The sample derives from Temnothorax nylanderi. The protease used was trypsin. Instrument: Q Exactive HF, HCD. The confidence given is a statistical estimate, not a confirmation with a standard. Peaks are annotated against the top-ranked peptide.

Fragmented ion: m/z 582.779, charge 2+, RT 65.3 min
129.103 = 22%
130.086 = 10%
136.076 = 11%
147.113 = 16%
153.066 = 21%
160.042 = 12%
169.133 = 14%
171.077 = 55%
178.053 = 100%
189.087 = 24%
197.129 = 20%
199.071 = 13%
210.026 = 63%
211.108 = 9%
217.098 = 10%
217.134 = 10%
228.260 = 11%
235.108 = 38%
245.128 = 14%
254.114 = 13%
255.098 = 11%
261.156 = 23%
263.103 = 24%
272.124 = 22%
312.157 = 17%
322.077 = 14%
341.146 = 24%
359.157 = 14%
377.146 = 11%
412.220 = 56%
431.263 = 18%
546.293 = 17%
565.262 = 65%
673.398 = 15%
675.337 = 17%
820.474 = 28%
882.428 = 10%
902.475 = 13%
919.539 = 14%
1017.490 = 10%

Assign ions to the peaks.
- y1-H2O, 129.103
- y1-NH3, 130.086
- y1, 147.113
- a2, 235.108
- y2, 261.156
- b2, 263.103
- b3, 377.146
- y4, 431.263
- y5, 546.293
- y6, 675.337
- y9, 1017.490

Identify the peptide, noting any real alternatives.
FDNLEDGINK (0.99)